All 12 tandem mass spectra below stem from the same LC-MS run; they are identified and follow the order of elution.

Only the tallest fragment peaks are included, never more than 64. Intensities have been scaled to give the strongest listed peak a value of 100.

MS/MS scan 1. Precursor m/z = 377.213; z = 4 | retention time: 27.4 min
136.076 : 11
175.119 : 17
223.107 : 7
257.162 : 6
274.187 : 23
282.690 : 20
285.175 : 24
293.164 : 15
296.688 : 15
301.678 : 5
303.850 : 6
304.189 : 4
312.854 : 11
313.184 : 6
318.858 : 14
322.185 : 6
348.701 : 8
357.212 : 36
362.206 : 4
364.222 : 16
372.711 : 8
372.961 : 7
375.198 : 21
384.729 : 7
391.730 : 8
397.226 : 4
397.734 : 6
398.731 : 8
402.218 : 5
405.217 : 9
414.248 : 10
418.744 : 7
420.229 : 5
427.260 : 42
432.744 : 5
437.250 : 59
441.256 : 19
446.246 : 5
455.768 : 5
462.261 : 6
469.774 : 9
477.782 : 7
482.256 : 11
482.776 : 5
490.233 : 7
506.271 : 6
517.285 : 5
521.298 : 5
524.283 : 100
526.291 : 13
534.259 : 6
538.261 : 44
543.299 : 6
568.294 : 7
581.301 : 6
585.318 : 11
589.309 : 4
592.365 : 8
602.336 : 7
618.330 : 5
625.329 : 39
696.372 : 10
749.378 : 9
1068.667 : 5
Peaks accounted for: y1 = 175.119, y2 = 274.187, y3 = 437.250, y4 = 524.283, y5 = 625.329, y6 = 696.372, b5 = 585.318, b5 2+ = 293.164, b6 2+ = 357.212, b8 2+ = 441.256, y2-NH3 = 257.162, y4-H2O = 506.271, b5-NH3 = 568.294, b6-NH3 2+ = 348.701, b7-NH3 2+ = 397.226, b8-NH3 2+ = 432.744, b9-H2O 2+ = 482.776, b10-H2O 2+ = 526.291, prec-H2O 4+ = 372.711, imm Y = 136.076, prec-H2O 4+ isotope = 372.961
Rank 1: RSGQRKPATSYVR [very high]
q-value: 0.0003 | Protein: Large ribosomal subunit protein eL28 (Rpl28, P41105)

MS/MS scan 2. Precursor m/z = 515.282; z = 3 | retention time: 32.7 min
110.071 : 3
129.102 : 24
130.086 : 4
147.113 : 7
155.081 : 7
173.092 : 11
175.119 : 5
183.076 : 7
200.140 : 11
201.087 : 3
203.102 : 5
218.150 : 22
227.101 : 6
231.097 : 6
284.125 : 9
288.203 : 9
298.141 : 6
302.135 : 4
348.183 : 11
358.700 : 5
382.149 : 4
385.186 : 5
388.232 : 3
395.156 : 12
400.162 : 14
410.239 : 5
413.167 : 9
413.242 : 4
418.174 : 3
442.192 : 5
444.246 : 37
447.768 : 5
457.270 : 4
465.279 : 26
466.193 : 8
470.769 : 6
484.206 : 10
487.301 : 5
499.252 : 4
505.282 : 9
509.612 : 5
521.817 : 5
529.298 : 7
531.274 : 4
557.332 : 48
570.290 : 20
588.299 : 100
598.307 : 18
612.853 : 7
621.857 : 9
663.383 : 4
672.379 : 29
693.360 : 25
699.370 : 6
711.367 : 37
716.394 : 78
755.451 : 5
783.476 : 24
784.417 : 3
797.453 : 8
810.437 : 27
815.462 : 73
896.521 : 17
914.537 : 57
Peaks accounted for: y1 = 147.113, y2 = 218.150, y4 = 444.246, y5 = 531.274, y6 = 588.299, y7 = 716.394, y7 2+ = 358.700, y8 = 815.462, y9 = 914.537, y10 2+ = 521.817, y11 2+ = 557.332, y12 2+ = 621.857, y13 2+ = 672.379, b2 = 201.087, b3 = 302.135, b14 2+ = 699.370, y1-H2O = 129.102, y1-NH3 = 130.086, y2-H2O = 200.140, y6-H2O = 570.290, y8-H2O = 797.453, y9-H2O = 896.521, y12-H2O 2+ = 612.853, b2-H2O = 183.076, b3-H2O = 284.125, b4-H2O = 413.167, b5-H2O = 484.206, b7-H2O = 711.367, b8-H2O = 810.437, a2 = 173.092, prec-NH3 3+ = 509.612, internal-TE-CO = 203.102, internal-PE = 227.101, internal-TE = 231.097, internal-PEA = 298.141
Rank 1: EATEAKVVKGSPEAK [very high]
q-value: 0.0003 | Protein: Periaxin (Prx, O55103)

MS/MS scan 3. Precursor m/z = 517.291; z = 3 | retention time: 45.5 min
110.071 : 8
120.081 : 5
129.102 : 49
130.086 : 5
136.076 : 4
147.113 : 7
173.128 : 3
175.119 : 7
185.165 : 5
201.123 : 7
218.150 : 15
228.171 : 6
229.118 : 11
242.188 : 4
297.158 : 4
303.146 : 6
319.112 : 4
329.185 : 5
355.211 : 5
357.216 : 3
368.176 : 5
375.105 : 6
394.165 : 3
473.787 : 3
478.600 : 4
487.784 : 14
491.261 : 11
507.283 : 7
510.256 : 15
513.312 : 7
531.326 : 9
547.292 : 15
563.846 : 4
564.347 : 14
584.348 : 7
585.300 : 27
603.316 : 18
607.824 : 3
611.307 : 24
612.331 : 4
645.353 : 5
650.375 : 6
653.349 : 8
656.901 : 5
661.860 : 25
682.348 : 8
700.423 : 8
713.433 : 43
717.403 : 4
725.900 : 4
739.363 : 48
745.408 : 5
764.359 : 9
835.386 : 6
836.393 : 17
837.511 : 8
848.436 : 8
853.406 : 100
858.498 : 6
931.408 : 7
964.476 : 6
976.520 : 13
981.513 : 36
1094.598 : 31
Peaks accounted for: y1 = 147.113, y2 = 218.150, y4 = 510.256, y5 = 611.307, y6 = 682.348, y7 = 739.363, y8 = 853.406, y9 = 981.513, y9 2+ = 491.261, y10 = 1094.598, y12 2+ = 661.860, y13 2+ = 725.900, b2 = 228.171, y1-H2O = 129.102, y1-NH3 = 130.086, y2-NH3 = 201.123, y3-H2O = 329.185, y8-H2O = 835.386, y8-NH3 = 836.393, y9-NH3 = 964.476, y11-H2O 2+ = 603.316, y12-NH3 2+ = 653.349, internal-VE = 229.118, internal-LK = 242.188, internal-KVE = 357.216, internal-TYE = 394.165, imm Y = 136.076
Rank 1: VKVELKNGATYEAK [very high]
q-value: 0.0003 | Protein: Serine protease HTRA1 (Htra1, Q9R118)

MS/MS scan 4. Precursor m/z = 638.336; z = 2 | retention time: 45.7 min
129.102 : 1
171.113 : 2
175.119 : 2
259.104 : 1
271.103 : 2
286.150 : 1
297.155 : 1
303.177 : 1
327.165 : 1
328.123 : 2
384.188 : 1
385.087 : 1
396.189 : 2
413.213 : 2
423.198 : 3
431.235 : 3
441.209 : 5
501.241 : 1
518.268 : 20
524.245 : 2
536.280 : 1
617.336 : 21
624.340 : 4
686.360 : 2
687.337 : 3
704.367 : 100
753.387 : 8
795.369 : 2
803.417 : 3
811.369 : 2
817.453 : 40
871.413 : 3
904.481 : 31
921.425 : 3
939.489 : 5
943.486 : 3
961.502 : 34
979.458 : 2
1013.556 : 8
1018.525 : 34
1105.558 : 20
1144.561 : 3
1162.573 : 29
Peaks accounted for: y1 = 175.119, y2 = 303.177, y3 = 431.235, y4 = 518.268, y5 = 617.336, y6 = 704.367, y7 = 817.453, y8 = 904.481, y9 = 961.502, y10 = 1018.525, y11 = 1105.558, y12 = 1162.573, b2 = 171.113, y2-NH3 = 286.150, y4-NH3 = 501.241, y6-H2O = 686.360, y6-NH3 = 687.337, y9-H2O = 943.486, y12-H2O = 1144.561, b4-H2O = 297.155, b6-H2O = 441.209, internal-GSGG = 259.104
Rank 1: LGSGGSISVSQQR [very high]
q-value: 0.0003 | Protein: Keratin, type II cytoskeletal 2 oral (Krt76, Q3UV17)

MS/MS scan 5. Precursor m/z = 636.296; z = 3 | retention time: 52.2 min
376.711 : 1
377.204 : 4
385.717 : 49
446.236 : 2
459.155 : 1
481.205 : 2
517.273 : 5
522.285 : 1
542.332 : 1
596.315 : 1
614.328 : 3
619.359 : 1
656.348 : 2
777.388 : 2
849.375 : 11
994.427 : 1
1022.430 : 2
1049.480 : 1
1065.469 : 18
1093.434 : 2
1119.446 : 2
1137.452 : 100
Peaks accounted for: y4 = 446.236, y5 = 517.273, y7 2+ = 385.717, b8 = 1022.430, b9 = 1137.452, y6-NH3 = 656.348, y7-H2O 2+ = 376.711, y7-NH3 2+ = 377.204, b4-H2O = 459.155, b9-H2O = 1119.446, a8 = 994.427, internal-PRAPSS = 596.315
Rank 1: (+42.01)-MDTSYPREDPRAPSSR [high]
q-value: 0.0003 | Protein: Interferon-induced transmembrane protein 5 (Ifitm5, O88728)

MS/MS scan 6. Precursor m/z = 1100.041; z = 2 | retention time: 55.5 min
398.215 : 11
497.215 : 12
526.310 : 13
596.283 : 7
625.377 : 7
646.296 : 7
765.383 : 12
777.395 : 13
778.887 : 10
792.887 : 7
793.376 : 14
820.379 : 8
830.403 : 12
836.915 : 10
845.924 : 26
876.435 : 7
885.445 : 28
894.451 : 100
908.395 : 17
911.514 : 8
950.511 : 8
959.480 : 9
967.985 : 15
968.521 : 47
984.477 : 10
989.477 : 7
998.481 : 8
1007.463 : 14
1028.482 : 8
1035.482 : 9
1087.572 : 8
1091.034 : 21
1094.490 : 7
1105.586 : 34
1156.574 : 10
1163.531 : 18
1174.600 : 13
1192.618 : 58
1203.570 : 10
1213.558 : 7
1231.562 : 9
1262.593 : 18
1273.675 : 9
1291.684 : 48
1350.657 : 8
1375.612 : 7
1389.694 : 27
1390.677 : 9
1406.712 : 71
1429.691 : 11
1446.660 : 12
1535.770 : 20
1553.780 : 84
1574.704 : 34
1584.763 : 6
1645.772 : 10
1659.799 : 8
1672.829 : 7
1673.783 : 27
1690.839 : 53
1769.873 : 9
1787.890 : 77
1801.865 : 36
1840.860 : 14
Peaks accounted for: y4 = 398.215, y5 = 526.310, y6 = 625.377, y9 = 911.514, y10 = 968.521, y11 = 1105.586, y12 = 1192.618, y13 = 1291.684, y14 = 1406.712, y15 = 1553.780, y15 2+ = 777.395, y16 = 1690.839, y16 2+ = 845.924, y17 = 1787.890, y17 2+ = 894.451, y18 2+ = 967.985, b5 = 646.296, b7 = 908.395, b8 = 1007.463, b9 = 1094.490, b10 = 1231.562, b12 = 1375.612, b14 = 1574.704, b15 = 1673.783, b16 = 1801.865, b18 2+ = 998.481, y10-H2O = 950.511, y11-H2O = 1087.572, y12-H2O = 1174.600, y13-H2O = 1273.675, y14-NH3 = 1389.694, y15-H2O = 1535.770, y16-H2O = 1672.829, y16-H2O 2+ = 836.915, y17-H2O = 1769.873, y17-H2O 2+ = 885.445, y18-NH3 2+ = 959.480, b18-H2O 2+ = 989.477, a15 = 1645.772, prec-H2O 2+ = 1091.034, internal-PHFD = 497.215, internal-PHFDV = 596.283
Rank 1: TYFPHFDVSHGSAQVKGHGK [very high]
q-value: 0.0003

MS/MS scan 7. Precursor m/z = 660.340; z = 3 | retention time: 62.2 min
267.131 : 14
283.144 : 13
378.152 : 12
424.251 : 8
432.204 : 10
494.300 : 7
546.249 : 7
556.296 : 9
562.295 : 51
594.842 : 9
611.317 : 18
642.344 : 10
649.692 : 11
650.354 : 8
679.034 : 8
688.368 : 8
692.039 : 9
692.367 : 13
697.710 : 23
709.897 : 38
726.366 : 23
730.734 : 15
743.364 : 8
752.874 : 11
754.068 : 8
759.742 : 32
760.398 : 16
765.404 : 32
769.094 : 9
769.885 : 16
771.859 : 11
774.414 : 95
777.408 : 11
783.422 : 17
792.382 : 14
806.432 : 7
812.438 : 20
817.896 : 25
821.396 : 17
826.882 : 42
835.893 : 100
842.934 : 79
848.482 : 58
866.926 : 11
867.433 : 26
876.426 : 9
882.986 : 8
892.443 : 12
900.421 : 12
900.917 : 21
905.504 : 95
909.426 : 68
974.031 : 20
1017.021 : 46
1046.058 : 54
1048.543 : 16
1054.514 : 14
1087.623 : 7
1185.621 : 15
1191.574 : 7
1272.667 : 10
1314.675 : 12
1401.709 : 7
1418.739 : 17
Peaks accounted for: y4 = 494.300, y9 = 1087.623, y10 2+ = 594.842, y12 = 1418.739, y12 2+ = 709.897, y13 2+ = 774.414, y14 2+ = 842.934, y14 3+ = 562.295, y15 3+ = 611.317, b3 = 432.204, b12 2+ = 743.364, y11-H2O 2+ = 650.354, y13-H2O 2+ = 765.404, internal-PKDFLS = 688.368
Rank 1: FFHETETPRPKDFLSK [high]
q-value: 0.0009 | Protein: NADH dehydrogenase [ubiquinone] 1 alpha subcomplex subunit 6 (Ndufa6, Q9CQZ5)

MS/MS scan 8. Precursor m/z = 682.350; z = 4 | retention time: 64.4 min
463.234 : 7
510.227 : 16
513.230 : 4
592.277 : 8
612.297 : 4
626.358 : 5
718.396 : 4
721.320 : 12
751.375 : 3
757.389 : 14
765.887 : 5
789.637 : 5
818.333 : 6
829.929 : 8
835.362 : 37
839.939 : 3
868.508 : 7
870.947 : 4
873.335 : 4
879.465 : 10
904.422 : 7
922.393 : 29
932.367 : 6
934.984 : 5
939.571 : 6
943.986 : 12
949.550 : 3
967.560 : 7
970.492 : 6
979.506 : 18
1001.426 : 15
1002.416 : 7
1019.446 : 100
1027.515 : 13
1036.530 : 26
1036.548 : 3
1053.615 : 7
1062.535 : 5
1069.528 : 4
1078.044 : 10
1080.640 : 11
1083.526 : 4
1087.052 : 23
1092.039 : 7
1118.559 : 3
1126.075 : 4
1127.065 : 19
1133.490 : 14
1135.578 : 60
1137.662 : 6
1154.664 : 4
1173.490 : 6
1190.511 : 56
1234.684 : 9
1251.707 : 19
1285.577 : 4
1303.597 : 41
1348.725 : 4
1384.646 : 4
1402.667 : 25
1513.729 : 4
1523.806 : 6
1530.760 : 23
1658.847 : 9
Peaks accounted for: y4 = 463.234, y5 = 592.277, y6 = 721.320, y7 = 835.362, y8 = 922.393, y9 = 1019.446, y9 2+ = 510.227, y10 = 1133.490, y11 = 1190.511, y12 = 1303.597, y13 = 1402.667, y14 = 1530.760, y14 2+ = 765.887, y15 = 1658.847, y15 2+ = 829.929, y16 2+ = 879.465, y17 2+ = 943.986, y18 2+ = 979.506, y19 2+ = 1036.530, y20 2+ = 1087.052, y21 2+ = 1135.578, y21 3+ = 757.389, y7-NH3 = 818.333, y9-NH3 = 1002.416, y11-NH3 = 1173.490, y12-H2O = 1285.577, y13-H2O = 1384.646, y14-NH3 = 1513.729, y16-NH3 2+ = 870.947, y17-H2O 2+ = 934.984, y18-H2O 2+ = 970.492, y19-H2O 2+ = 1027.515, y20-H2O 2+ = 1078.044, y21-NH3 2+ = 1127.065, b8-H2O = 751.375, internal-PTNAE = 513.230, internal-PTNAEV = 612.297
Rank 1: ALGTNPTNAEVKKVLGNPSNEEMNAK [very high]
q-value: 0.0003 | Protein: Myosin light chain 1/3, skeletal muscle isoform (Myl1, P05977)

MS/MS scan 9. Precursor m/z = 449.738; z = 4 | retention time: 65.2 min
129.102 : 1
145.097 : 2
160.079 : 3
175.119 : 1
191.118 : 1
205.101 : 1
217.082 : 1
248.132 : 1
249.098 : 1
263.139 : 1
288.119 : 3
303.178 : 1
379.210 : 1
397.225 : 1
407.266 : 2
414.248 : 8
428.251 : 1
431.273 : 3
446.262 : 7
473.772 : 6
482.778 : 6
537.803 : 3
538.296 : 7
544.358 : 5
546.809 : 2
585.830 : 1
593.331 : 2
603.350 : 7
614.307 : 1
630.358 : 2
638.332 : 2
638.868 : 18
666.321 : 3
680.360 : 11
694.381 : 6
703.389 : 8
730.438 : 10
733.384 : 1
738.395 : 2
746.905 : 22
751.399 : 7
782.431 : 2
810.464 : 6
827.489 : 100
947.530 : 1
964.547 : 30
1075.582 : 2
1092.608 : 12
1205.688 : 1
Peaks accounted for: y1 = 175.119, y2 = 303.178, y3 = 431.273, y4 = 544.358, y5 = 730.438, y6 = 827.489, y6 2+ = 414.248, y7 = 964.547, y7 2+ = 482.778, y8 = 1092.608, y8 2+ = 546.809, y9 = 1205.688, y9 2+ = 603.350, y10 2+ = 638.868, y11 2+ = 703.389, y12 2+ = 746.905, y13 2+ = 782.431, y6-NH3 = 810.464, y7-NH3 = 947.530, y8-NH3 = 1075.582, y8-NH3 2+ = 538.296, y10-NH3 2+ = 630.358, y11-H2O 2+ = 694.381, y12-NH3 2+ = 738.395, a2 = 205.101, internal-SE = 217.082, internal-ASE = 288.119, internal-LQH = 379.210, internal-PWL = 397.225
Rank 1: MTASEALQHPWLKQR [very high]
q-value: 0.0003 | Protein: Titin (Ttn, A2ASS6)

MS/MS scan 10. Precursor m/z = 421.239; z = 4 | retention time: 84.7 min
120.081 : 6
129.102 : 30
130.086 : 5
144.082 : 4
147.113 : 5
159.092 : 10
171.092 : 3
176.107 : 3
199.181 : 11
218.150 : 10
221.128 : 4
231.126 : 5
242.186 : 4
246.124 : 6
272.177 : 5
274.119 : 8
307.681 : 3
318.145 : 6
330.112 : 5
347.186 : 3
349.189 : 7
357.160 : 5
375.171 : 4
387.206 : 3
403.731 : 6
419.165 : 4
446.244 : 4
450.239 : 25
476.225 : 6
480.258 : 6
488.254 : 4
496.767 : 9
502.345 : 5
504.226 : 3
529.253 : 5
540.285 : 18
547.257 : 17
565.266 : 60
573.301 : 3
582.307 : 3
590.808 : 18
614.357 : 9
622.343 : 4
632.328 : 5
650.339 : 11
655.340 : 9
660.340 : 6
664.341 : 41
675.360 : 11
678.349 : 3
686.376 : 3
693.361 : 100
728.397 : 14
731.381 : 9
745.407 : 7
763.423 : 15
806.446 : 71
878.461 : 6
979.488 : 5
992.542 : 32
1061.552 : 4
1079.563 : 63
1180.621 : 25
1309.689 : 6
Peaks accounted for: y1 = 147.113, y2 = 218.150, y3 = 349.189, y4 = 450.239, y5 = 565.266, y6 = 693.361, y6 2+ = 347.186, y7 = 806.446, y7 2+ = 403.731, y8 = 992.542, y8 2+ = 496.767, y9 = 1079.563, y9 2+ = 540.285, y10 = 1180.621, y10 2+ = 590.808, y11 2+ = 664.341, y12 2+ = 728.397, b4 = 502.345, y1-H2O = 129.102, y1-NH3 = 130.086, y5-H2O = 547.257, y6-H2O = 675.360, y8-NH3 2+ = 488.254, y9-H2O = 1061.552, y11-H2O 2+ = 655.340, a2 = 199.181, internal-IK = 242.186, internal-SW-CO = 246.124, internal-SW = 274.119, internal-SWI = 387.206, imm F = 120.081, imm W = 159.092
Rank 1: LIKFTSWIKDTMAK [very high]
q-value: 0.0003

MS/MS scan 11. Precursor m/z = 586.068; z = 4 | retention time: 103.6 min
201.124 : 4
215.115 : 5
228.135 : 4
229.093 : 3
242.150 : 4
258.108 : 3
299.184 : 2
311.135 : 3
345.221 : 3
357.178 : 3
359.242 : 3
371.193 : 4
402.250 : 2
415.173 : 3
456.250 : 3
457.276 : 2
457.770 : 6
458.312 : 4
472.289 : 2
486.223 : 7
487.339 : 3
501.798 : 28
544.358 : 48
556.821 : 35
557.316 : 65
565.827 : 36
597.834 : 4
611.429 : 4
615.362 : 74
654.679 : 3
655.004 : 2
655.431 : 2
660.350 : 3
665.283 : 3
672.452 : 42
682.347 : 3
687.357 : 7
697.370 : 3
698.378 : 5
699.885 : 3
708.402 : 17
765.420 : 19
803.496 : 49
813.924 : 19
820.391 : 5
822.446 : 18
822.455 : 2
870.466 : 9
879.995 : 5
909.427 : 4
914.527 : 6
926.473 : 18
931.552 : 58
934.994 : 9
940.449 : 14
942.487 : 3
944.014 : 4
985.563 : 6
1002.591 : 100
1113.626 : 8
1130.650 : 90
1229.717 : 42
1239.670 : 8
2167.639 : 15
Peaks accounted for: y3 = 359.242, y4 = 487.339, y5 = 544.358, y6 = 672.452, y7 = 803.496, y7 2+ = 402.250, y8 = 931.552, y9 = 1002.591, y9 2+ = 501.798, y10 = 1130.650, y10 2+ = 565.827, y11 = 1229.717, y11 2+ = 615.362, y12 2+ = 708.402, y13 2+ = 765.420, y14 2+ = 822.446, b4 = 456.250, b6 = 698.378, y6-NH3 = 655.431, y8-NH3 = 914.527, y8-NH3 2+ = 457.770, y9-NH3 = 985.563, y10-NH3 = 1113.626, y10-NH3 2+ = 557.316, y12-NH3 2+ = 699.885, y14-NH3 2+ = 813.924, y15-NH3 2+ = 870.466, y16-NH3 2+ = 934.994, b8-NH3 = 909.427, internal-IN = 228.135, internal-NN = 229.093, internal-LQ = 242.150, internal-QE = 258.108, internal-DLQ = 357.178, internal-LQE = 371.193, internal-NNW = 415.173, internal-DLQE = 486.223
Rank 1: VDLQEINNWVQAQMKGKIAR [very high]
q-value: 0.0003 | Protein: Pigment epithelium-derived factor (Serpinf1, P97298)

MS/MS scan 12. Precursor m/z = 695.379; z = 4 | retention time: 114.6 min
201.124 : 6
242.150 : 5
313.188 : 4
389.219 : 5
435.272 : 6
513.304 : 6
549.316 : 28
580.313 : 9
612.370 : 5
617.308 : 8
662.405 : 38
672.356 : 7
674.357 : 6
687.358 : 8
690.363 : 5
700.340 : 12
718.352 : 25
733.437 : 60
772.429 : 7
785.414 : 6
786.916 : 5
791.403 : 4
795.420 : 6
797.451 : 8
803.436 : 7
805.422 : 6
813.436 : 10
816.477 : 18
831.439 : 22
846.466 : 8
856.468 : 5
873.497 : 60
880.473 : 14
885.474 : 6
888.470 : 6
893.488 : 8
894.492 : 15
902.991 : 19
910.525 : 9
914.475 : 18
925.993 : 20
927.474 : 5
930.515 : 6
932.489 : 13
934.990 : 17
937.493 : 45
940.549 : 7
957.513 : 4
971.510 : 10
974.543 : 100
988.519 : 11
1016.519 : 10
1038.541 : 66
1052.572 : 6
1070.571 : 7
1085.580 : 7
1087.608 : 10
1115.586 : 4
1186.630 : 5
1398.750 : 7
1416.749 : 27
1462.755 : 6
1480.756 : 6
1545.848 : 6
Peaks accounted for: y3 = 435.272, y4 = 549.316, y5 = 662.405, y6 = 733.437, y7 = 880.473, y8 = 937.493, y9 = 1038.541, y14 = 1480.756, y17 2+ = 934.990, b2 = 201.124, b5 = 513.304, b6 = 612.370, b8 = 797.451, b22 2+ = 1115.586, y7-CH4SO = 816.477, y8-CH4SO = 873.497, y9-CH4SO = 974.543, y14-H2O = 1462.755, y17-CH4SO 2+ = 902.991, y17-H2O 2+ = 925.993, internal-AVA = 242.150, internal-LQA = 313.188, internal-PYK = 389.219, internal-PYKGGN = 617.308
Rank 1: SLLQAVANLPYKGGNTLTGM(+15.99)ALNFIR [very high]
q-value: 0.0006 | Protein: Collagen alpha-1(XII) chain (Col12a1, Q60847)

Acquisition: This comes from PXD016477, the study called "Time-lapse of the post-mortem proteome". Species sampled: Mus musculus. Conditions of this sample: strain: CBB6F1; material: mandible (dentary); genotype: wild type; treatment: post-mortem at 21 °C; time: 24 h post-mortem. Proteolysis was carried out with trypsin. Instrument for these spectra: Q Exactive.